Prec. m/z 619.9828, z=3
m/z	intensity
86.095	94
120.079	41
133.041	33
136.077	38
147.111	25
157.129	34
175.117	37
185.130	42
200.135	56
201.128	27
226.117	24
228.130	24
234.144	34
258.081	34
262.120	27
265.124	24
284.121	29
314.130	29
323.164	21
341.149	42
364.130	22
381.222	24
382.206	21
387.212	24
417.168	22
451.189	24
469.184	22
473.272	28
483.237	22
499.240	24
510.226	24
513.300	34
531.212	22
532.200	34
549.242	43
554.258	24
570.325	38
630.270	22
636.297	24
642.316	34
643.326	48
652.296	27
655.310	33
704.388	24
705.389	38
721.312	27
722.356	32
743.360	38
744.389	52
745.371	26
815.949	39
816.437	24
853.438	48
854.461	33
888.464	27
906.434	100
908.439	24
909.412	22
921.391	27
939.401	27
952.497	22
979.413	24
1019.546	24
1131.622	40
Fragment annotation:
86.095	L/I immonium
120.079	F immonium
136.077	Y immonium
147.111	y1
185.130	b2
226.117	int. AGP
234.144	y2
284.121	int. PAD
513.300	b6
570.325	b7
636.297	y11-NH3²⁺
642.316	y5
743.360	y6
853.438	b10
906.434	y7
952.497	b11
Possible identities:
- ALLSGAGPADVYTFNFSK [0.99]
Mods: none
Chemical formula: C86H128N20O26
Share of listed intensity explained: 32%
Cleavages seen: 9 of 17
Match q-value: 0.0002
Protein match: DNA repair protein XRCC4 (XRCC4, Q13426)
Protein positions: 73-90
Taxon: Homo sapiens
Neutral mass: 1856.927 Da

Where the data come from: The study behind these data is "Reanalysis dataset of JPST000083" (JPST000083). Source species: Homo sapiens. Conditions of this sample: strain: 414C2 induced pluripotent stem cell line; material: cells. Digestion: trypsin. Data were collected on TripleTOF 5600.